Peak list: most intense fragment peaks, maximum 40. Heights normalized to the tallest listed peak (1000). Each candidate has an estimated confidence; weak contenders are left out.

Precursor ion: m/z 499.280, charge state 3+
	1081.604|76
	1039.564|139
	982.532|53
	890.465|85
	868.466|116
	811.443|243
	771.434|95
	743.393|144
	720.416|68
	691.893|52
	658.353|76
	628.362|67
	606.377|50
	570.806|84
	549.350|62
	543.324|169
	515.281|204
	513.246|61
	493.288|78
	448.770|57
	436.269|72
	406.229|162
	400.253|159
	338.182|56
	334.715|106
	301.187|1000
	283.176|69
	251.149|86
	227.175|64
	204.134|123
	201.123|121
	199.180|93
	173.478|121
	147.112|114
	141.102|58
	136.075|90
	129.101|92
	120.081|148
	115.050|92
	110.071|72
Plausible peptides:
- K[+114.0429]IHLFDIDVPGK [high, 99%]
PTMs: a diglycine remnant of ubiquitin on K1
Bond coverage: 10 of 11
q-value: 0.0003
Protein's organism: Mus musculus
Measured neutral mass: 1494.818 Da
Annotated peaks: 110.071 [immonium H], 120.081 [immonium F], 129.101 [y1-H2O], 147.112 [y1], 204.134 [y2], 251.149 [IH internal], 283.176 [y3-H2O], 301.187 [y3], 400.253 [y4], 493.288 [b3], 513.246 [HLFD internal], 515.281 [y5], 570.806 [y10^2+], 606.377 [b4], 628.362 [y6], 743.393 [y7], 868.466 [b6], 890.465 [y8]

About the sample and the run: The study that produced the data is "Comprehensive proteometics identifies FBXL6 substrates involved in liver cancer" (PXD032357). The sample originates from Mus musculus. Sample conditions: material: liver tissue; health: hepatocellular carcinoma. Proteolysis: trypsin. Tandem mass spectra were obtained on Orbitrap Fusion by means of HCD fragmentation.